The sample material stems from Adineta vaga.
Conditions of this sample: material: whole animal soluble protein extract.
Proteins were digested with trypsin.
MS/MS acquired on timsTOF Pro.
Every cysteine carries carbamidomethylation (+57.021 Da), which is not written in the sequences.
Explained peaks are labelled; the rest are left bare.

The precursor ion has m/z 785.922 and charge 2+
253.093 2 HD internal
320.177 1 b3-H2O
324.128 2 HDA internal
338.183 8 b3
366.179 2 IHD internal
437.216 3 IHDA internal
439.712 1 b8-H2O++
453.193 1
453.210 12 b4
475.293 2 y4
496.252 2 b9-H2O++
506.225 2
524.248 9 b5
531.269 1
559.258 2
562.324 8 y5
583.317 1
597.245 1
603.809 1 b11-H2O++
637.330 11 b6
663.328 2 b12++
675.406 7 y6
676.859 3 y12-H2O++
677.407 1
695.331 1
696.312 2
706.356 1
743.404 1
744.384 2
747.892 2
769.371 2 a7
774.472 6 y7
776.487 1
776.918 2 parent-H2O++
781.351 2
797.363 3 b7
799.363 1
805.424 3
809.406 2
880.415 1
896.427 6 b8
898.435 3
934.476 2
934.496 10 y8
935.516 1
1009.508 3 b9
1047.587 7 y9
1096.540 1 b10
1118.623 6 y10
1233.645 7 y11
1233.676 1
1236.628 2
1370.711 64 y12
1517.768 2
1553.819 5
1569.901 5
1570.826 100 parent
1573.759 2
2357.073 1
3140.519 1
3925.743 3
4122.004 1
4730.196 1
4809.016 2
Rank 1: SIHDALCVLSQTVK - secure
Elemental formula: C67H115N19O22S
Monoisotopic mass: 1569.8185 Da
Share of listed intensity explained: 83%
Bond coverage: 10 of 13
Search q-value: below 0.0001
Order taken from the database: S1-I2, Q11-T12, V13-K14